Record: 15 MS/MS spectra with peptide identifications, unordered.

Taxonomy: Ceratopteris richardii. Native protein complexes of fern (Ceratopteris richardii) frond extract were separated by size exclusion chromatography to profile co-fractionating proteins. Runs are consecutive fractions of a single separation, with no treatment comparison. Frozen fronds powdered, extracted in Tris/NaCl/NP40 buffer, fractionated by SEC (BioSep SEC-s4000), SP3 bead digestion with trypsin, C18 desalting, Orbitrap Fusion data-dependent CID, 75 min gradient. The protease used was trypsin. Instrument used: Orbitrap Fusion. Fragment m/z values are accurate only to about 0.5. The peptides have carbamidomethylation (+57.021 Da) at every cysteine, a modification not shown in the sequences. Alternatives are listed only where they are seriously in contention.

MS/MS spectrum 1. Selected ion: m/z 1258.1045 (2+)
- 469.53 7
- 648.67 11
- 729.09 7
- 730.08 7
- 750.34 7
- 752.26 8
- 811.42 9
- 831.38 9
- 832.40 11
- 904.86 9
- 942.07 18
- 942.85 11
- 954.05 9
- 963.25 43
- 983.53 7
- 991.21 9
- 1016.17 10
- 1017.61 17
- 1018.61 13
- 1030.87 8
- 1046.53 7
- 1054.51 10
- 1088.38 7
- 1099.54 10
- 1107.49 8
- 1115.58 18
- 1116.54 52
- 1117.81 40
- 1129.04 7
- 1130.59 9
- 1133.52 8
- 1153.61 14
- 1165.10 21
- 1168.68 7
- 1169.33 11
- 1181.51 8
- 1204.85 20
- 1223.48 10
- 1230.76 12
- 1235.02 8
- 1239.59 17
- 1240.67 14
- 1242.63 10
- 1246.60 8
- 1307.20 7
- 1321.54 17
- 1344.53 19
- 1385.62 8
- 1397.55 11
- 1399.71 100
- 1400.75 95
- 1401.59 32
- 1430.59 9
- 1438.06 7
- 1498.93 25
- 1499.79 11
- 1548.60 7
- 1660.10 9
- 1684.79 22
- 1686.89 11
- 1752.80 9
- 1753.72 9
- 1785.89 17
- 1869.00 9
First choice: ADVPAYLTGEVPGDYGFDPFGLSK, probability 0.90
Error: -0.4 ppm
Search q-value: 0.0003
Protein match: Chlorophyll a-b binding protein, chloroplastic (KP509_04G028300, A0A8T2UXT2)
Observed mass: 2514.194 Da
Residues whose order the peaks leave open: A1-D2, P4-L7, G9-E10, P12-D14, G16-F17, D18-K24
Fragment assignments:
750.34 y_14++
831.38 b_8+
1017.61 b_10+
1018.61 b_10+ iso1
1115.58 y_21++
1116.54 b_11+
1130.59 y_10+
1165.10 y_22++
1385.62 b_14+
1399.71 y_13+
1400.75 y_13+ iso1
1498.93 y_14+
1499.79 y_14+ iso1
1548.60 b_15+
1684.79 y_16+
1752.80 b_17+
1753.72 b_17+ iso1
1785.89 y_17+

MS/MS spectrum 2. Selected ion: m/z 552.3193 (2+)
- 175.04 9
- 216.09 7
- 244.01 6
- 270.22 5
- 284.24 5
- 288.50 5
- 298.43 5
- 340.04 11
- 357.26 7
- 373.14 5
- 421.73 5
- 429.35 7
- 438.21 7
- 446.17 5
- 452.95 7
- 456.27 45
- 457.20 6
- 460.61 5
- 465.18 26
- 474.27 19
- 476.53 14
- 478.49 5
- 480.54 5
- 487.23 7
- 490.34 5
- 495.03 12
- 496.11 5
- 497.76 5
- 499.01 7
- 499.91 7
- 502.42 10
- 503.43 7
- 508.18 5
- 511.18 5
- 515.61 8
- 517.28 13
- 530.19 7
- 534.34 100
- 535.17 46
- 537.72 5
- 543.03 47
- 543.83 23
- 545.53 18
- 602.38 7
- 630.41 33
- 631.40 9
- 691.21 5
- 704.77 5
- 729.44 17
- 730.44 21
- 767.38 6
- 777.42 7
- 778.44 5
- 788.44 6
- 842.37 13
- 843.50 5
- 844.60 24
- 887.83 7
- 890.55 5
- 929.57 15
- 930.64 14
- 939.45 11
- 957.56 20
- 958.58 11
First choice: SSSLVQELLK, probability 0.99
Error: +0.6 ppm
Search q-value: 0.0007
Protein match: Uncharacterized protein (KP509_36G036300, A0A8T2QC39)
Observed mass: 1102.624 Da
Residues whose order the peaks leave open: S3-L4, E7-L8
Fragment assignments:
175.04 b_2+
244.01 b_3-H2O+
357.26 b_4-H2O+
456.27 b_5-H2O+
457.20 b_5-H2O+ iso1
474.27 b_5+
502.42 y_4+
543.03 prec-H2O++
602.38 b_6+
630.41 y_5+
631.40 y_5+ iso1
729.44 y_6+
844.60 b_8+
929.57 y_8+
939.45 b_9-H2O+
957.56 b_9+
958.58 b_9+ iso1

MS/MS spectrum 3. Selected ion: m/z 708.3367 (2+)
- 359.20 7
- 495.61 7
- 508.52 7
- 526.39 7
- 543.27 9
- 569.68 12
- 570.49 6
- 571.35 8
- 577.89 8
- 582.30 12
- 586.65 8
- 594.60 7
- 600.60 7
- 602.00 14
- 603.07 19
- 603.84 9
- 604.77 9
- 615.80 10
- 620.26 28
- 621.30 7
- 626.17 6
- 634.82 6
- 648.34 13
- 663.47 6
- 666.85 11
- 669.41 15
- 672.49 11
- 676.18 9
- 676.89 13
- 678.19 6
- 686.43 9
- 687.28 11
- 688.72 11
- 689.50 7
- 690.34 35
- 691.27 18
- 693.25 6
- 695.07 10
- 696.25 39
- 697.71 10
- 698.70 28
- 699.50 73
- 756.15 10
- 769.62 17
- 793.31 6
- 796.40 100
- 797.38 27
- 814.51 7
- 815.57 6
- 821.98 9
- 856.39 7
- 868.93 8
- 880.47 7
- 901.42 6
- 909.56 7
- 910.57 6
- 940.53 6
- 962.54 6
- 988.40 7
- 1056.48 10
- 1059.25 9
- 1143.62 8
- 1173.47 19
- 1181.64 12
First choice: SM[Oxidation]TGNIPTYM[Oxidation]IR, probability 0.90
Error: +0.3 ppm
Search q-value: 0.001
Protein match: Uncharacterized protein (KP509_34G040700, A0A8T2QKG9)
Observed mass: 1414.659 Da
Residues whose order the peaks leave open: S1-M2, T3-N5, P7-R12
Fragment assignments:
620.26 b_6+
621.30 b_6+ iso1
796.40 y_6+
797.38 y_6+ iso1
909.56 y_7+
1181.64 y_10+

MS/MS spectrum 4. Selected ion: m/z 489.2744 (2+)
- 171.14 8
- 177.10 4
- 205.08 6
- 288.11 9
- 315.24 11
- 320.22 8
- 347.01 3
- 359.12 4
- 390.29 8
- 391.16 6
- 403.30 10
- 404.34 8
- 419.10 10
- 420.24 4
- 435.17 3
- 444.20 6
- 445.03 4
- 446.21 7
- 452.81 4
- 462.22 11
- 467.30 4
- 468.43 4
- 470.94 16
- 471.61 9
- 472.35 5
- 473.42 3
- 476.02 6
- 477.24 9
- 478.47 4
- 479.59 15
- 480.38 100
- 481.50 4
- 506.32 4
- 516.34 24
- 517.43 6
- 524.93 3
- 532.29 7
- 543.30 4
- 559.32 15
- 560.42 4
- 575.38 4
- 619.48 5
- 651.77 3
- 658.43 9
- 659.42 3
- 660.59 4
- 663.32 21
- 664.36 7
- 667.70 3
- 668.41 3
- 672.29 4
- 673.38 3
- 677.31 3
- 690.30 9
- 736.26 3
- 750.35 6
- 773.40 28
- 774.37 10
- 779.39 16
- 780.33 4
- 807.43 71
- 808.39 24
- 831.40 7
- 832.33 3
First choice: GIGSFIDIR, probability 0.99
Error: +0.1 ppm
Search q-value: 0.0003
Protein match: Uncharacterized protein (KP509_13G012800, A0A8T2TGU7)
Observed mass: 976.534 Da
Residues whose order the peaks leave open: G1-I2, I8-R9
Fragment assignments:
171.14 b_2+
288.11 y_2+
315.24 b_4+
403.30 y_3+
444.20 b_5-H2O+
462.22 b_5+
480.38 prec-H2O++
516.34 y_4+
517.43 y_4+ iso1
575.38 b_6+
663.32 y_5+
664.36 y_5+ iso1
672.29 b_7-H2O+
690.30 b_7+
750.35 y_6+
807.43 y_7+
808.39 y_7+ iso1

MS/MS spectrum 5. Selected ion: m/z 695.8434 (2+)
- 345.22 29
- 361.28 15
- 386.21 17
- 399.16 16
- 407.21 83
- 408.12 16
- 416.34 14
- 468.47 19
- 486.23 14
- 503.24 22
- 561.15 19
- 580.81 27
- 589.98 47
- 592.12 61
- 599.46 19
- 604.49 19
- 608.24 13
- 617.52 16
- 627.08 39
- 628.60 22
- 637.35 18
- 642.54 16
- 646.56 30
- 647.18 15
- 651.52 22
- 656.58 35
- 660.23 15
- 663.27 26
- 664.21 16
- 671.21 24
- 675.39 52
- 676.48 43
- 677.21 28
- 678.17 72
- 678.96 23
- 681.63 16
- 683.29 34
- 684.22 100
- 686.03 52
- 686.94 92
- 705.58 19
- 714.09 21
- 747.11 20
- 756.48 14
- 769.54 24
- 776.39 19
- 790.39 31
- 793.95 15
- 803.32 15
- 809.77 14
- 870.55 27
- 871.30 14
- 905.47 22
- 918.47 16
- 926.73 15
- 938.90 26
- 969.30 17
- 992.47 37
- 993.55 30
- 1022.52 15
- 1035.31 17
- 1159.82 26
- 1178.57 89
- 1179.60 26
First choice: VLGESDDATSAIGR, probability 0.99
Error: -1.0 ppm
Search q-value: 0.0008
Protein match: TauD/TfdA-like domain-containing protein (KP509_20G003700, A0A8T2SE67)
Observed mass: 1389.672 Da
Residues whose order the peaks leave open: G3-E4, I12-R14
Fragment assignments:
345.22 y_3+
399.16 b_4+
416.34 y_4+
486.23 b_5+
503.24 y_5+
589.98 y_12++
604.49 y_6+
646.56 y_13++
675.39 y_7+
686.94 prec-H2O++
790.39 y_8+
905.47 y_9+
992.47 y_10+
993.55 y_10+ iso1
1178.57 y_12+
1179.60 y_12+ iso1

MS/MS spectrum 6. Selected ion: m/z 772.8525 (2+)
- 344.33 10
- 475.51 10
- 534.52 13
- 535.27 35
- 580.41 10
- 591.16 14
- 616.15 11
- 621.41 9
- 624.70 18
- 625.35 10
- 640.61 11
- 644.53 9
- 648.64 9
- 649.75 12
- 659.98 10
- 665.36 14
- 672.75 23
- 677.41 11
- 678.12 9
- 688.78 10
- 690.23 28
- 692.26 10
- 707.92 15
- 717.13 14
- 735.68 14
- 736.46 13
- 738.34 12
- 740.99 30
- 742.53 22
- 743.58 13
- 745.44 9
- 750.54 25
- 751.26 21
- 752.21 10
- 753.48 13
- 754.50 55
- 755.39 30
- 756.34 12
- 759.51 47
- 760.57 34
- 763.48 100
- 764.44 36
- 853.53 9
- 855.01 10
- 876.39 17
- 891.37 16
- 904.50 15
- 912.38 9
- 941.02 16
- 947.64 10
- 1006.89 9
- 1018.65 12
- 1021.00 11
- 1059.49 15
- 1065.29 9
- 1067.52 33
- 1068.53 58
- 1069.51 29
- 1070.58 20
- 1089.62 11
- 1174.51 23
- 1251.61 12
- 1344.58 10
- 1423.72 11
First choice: TVGLDFDGM[Oxidation]LADM[Oxidation]K, probability 0.99
Error: +0.4 ppm
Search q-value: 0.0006
Protein match: Aspartate aminotransferase (KP509_20G012700, A0A8T2SEZ2)
Observed mass: 1543.690 Da
Residues whose order the peaks leave open: T1-V2, D7-D12, M13-K14
Fragment assignments:
644.53 y_11++
672.75 y_12++
763.48 prec-H2O++
912.38 y_8+
1059.49 y_9+
1174.51 y_10+
1251.61 b_12+
1344.58 y_12+

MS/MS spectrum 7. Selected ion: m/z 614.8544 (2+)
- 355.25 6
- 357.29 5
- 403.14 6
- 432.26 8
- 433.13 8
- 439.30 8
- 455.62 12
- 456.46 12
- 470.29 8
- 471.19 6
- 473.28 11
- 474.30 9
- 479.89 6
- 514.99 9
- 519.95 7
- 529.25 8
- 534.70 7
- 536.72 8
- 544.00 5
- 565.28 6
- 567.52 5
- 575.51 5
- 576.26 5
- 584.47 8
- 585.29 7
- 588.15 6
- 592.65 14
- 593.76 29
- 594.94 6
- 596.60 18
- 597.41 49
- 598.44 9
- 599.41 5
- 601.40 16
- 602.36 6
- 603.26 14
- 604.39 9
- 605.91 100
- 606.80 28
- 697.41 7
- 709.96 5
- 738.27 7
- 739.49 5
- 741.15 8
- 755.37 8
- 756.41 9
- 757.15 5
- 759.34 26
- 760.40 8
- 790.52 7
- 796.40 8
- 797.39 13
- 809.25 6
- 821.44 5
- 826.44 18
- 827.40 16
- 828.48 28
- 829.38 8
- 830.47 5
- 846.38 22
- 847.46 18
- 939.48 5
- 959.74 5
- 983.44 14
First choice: IGVLSGTQGQIR, probability 0.90
Error: +0.6 ppm
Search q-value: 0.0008
Protein match: Plant heme peroxidase family profile domain-containing protein (KP509_38G029000, A0A8T2Q3F7)
Observed mass: 1227.694 Da
Residues whose order the peaks leave open: I1-L4, G6-T7, G9-R12
Fragment assignments:
355.25 a_4+
470.29 b_5+
473.28 y_4+
601.40 y_5+
602.36 y_5+ iso1
605.91 prec-H2O++
756.41 b_8+
759.34 y_7+
760.40 y_7+ iso1
796.40 b_9-NH3+
846.38 y_8+

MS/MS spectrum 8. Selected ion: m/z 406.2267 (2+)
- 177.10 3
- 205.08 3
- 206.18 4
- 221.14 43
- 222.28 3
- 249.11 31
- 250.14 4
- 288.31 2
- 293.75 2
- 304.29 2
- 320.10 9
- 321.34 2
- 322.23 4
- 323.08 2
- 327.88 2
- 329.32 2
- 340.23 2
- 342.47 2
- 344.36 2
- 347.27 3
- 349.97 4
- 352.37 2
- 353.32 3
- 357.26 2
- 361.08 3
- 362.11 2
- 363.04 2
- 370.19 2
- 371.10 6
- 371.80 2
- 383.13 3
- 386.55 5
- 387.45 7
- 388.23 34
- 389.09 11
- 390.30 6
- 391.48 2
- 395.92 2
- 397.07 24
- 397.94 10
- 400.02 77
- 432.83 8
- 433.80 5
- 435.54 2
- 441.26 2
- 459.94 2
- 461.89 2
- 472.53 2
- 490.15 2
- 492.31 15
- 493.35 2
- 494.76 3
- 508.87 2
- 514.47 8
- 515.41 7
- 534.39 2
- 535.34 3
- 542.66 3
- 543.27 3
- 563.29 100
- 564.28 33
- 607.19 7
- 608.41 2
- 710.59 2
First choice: TFAGLFR, probability 0.95
Error: +0.0 ppm
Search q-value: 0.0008
Protein match: Malate dehydrogenase (KP509_16G039200, A0A8T2SYX5)
Observed mass: 810.439 Da
Residues whose order the peaks leave open: T1-F2, G4-L5, F6-R7
Fragment assignments:
221.14 a_2+
249.11 b_2+
320.10 b_3+
322.23 y_2+
397.07 prec-H2O++
492.31 y_4+
493.35 y_4+ iso1
563.29 y_5+
564.28 y_5+ iso1

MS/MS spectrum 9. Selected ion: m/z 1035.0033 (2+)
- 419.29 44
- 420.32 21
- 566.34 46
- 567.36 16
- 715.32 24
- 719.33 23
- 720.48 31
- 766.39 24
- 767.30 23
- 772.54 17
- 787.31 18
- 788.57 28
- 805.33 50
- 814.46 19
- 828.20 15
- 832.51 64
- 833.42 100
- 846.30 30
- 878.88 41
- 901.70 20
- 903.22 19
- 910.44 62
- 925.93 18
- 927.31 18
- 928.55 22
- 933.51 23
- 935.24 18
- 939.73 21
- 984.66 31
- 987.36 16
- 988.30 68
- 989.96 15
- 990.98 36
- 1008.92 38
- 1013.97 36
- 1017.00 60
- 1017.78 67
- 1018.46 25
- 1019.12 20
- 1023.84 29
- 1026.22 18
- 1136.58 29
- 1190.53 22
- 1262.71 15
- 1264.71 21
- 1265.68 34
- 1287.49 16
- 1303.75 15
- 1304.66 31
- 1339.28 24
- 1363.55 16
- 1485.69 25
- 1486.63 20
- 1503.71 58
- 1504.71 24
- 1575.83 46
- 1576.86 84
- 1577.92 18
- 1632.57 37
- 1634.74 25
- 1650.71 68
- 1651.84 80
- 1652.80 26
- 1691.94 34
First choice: SYQDPDVQQELSLFPFR, probability 0.99
Error: +0.9 ppm
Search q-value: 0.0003
Protein match: Heat shock 70 kDa protein 14 (KP509_02G028700, A0A8T2V7T7)
Observed mass: 2067.992 Da
Residues whose order the peaks leave open: S1-Y2, P5-V7, Q9-E10, S12-L13, P15-R17
Fragment assignments:
419.29 y_3+
566.34 y_4+
567.36 y_4+ iso1
766.39 y_6+
787.31 b_7-H2O+
788.57 y_13++
805.33 b_7+
846.30 y_14++
910.44 y_15++
933.51 b_8+
1026.22 prec-H2O++
1136.58 y_9+
1190.53 b_10+
1264.71 y_10+
1485.69 b_13-H2O+
1486.63 b_13-H2O+ iso1
1503.71 b_13+
1504.71 b_13+ iso1
1575.83 y_13+
1650.71 b_14+
1651.84 b_14+ iso1

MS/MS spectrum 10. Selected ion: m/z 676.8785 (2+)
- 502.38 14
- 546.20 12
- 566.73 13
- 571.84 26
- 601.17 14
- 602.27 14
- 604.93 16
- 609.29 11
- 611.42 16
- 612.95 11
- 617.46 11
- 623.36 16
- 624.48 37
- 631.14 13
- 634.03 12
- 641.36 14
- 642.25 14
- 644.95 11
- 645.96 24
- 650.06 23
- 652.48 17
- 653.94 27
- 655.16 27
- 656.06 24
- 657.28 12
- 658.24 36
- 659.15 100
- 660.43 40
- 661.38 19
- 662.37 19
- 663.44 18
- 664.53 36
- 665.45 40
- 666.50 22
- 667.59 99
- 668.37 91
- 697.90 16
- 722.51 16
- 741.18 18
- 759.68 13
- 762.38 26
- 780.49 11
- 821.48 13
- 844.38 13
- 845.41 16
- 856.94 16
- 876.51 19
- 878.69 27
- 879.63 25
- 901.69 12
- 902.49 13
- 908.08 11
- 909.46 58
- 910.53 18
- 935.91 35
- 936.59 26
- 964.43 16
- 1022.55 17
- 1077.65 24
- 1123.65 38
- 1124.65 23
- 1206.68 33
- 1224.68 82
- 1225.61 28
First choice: KTTLFMELIEK, probability 0.99
Error: +0.2 ppm
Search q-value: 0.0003
Protein match: Uncharacterized protein (KP509_26G047300, A0A8T2RKF7)
Observed mass: 1351.742 Da
Residues whose order the peaks leave open: none
Fragment assignments:
502.38 y_4+
612.95 y_10++
667.59 prec-H2O++
722.51 b_6+
762.38 y_6+
909.46 y_7+
910.53 y_7+ iso1
1022.55 y_8+
1077.65 b_9+
1123.65 y_9+
1124.65 y_9+ iso1
1206.68 b_10+
1224.68 y_10+
1225.61 y_10+ iso1

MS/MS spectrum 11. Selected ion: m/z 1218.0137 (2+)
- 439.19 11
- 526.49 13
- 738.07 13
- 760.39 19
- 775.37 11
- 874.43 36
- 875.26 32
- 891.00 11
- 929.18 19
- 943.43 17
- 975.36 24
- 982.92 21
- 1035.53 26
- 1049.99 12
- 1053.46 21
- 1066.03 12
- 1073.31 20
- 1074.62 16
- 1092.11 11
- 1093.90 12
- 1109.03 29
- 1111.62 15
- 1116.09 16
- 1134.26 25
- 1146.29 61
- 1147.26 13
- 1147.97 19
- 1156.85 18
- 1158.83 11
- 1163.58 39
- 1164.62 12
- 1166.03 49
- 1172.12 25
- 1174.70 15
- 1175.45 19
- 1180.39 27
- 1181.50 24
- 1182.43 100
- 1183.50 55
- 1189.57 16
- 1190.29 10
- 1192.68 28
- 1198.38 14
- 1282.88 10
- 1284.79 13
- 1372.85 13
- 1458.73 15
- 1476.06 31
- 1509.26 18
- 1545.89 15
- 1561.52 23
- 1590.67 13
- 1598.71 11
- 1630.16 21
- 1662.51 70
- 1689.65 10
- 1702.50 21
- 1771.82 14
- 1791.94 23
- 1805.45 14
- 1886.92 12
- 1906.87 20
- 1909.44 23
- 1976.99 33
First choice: AEASTANEADEDEEVDETGVEPK, probability 0.90
Error: -0.6 ppm
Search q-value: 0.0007
Protein match: NAC-A/B domain-containing protein (KP509_26G019100, A0A8T2RK52)
Observed mass: 2434.013 Da
Residues whose order the peaks leave open: E2-A9, D10-V15, D16-T18, G19-K23
Fragment assignments:
874.43 y_8+
943.43 b_10-NH3+
1182.43 y_22++
1561.52 b_15+
1590.67 y_14+
1906.87 b_18+

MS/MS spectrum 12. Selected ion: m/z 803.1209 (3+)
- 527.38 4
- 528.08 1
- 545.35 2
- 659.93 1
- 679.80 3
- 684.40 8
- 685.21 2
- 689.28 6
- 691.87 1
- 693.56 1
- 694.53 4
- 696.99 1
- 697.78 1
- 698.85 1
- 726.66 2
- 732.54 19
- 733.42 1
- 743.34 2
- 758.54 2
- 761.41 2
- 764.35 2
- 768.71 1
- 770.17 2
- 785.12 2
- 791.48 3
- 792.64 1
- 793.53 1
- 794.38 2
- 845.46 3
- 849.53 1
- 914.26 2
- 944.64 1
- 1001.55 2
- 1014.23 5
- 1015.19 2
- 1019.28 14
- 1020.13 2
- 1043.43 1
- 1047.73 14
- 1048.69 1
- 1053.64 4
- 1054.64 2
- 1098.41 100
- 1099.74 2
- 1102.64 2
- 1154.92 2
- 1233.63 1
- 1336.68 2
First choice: VITGPLELETATEPPINLFKPK, probability 0.90
Error: -0.1 ppm
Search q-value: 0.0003
Protein match: Ferredoxin--NADP reductase, chloroplastic (KP509_29G022800, A0A8T2R720)
Observed mass: 2406.341 Da
Residues whose order the peaks leave open: P5-K22
Fragment assignments:
679.80 y_18+++
732.54 y_20+++
770.17 y_21+++
1019.28 y_18++
1047.73 y_19++
1098.41 y_20++

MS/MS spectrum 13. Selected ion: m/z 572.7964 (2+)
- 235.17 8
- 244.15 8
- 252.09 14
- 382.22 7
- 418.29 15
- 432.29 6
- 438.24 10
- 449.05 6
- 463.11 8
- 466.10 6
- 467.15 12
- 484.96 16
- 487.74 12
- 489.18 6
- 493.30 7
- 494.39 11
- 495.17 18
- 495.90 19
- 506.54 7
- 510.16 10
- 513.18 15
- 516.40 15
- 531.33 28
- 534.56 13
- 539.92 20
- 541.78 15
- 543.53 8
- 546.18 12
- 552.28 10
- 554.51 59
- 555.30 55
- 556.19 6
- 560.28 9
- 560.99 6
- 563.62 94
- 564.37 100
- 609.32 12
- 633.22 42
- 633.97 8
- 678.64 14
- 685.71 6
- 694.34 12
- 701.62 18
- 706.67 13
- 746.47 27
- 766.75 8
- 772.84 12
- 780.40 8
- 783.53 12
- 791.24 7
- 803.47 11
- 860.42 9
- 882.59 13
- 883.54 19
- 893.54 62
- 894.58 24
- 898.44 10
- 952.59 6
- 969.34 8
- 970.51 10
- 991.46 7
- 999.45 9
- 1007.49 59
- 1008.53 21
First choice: HNNTFIATAR, probability 0.99
Error: -0.2 ppm
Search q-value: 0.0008
Protein match: E2 ubiquitin-conjugating enzyme (KP509_18G014700, A0A8T2SRE3)
Observed mass: 1143.578 Da
Residues whose order the peaks leave open: N3-T4, A7-A9
Fragment assignments:
235.17 b_2-NH3+
252.09 b_2+
418.29 y_4+
467.15 b_4+
531.33 y_5+
563.62 prec-H2O++
780.40 b_7-H2O+
893.54 y_8+
894.58 y_8+ iso1
952.59 b_9-H2O+
970.51 b_9+
1007.49 y_9+
1008.53 y_9+ iso1

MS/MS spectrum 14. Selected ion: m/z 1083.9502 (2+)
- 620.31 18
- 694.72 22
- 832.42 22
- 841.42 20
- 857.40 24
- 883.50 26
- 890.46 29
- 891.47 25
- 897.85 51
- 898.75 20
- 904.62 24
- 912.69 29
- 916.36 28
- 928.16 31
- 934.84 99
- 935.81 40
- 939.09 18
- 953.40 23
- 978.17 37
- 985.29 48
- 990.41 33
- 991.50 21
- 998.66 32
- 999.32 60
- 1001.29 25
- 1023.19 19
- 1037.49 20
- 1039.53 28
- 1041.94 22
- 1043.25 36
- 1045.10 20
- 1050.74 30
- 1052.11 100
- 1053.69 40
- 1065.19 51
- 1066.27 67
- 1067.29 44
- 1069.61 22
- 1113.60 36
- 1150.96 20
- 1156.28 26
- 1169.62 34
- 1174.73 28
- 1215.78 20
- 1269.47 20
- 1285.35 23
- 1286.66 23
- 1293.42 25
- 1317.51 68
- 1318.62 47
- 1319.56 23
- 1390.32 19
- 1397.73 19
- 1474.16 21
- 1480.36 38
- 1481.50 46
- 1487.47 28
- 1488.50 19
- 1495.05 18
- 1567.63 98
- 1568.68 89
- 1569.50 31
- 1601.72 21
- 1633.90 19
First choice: GIGDGTVSYGM[Oxidation]DDSDDIFMR, probability 0.90
Error: -1.1 ppm
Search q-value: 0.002
Observed mass: 2165.886 Da
Residues whose order the peaks leave open: G1-I2, G3-V7, G10-M11, S14-D16, I17-R20
Fragment assignments:
832.42 b_9-H2O+
883.50 y_7+
998.66 y_8+
999.32 y_18++
1113.60 y_9+
1169.62 b_12+
1317.51 y_11+
1318.62 y_11+ iso1
1480.36 y_12+
1567.63 y_13+
1568.68 y_13+ iso1
1601.72 b_16+

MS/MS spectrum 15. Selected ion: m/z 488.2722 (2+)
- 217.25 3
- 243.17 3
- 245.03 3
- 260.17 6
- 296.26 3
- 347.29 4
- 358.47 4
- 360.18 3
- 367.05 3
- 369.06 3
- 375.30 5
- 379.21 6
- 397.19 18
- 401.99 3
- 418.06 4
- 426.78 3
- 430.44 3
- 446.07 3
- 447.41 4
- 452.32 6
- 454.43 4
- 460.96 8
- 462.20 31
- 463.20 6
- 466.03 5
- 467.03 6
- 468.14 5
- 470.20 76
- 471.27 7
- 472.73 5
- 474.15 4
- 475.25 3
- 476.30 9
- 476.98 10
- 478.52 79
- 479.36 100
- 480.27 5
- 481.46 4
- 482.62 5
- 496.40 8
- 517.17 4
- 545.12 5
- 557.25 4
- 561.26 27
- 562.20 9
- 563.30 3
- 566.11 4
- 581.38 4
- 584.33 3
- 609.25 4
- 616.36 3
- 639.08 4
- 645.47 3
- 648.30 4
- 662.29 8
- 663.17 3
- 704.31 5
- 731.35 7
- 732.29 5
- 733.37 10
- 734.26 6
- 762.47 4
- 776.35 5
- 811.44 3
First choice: EIATVSDLK, probability 0.99
Error: +1.5 ppm
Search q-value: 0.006
Protein match: Pyruvate dehydrogenase E1 component subunit alpha (KP509_03G022900, A0A8T2UXU2)
Observed mass: 974.530 Da
Residues whose order the peaks leave open: E1-I2, L8-K9
Fragment assignments:
260.17 y_2+
375.30 y_3+
397.19 b_4-H2O+
462.20 y_4+
463.20 y_4+ iso1
479.36 prec-H2O++
561.26 y_5+
562.20 y_5+ iso1
662.29 y_6+
663.17 y_6+ iso1
733.37 y_7+
734.26 y_7+ iso1
811.44 b_8-H2O+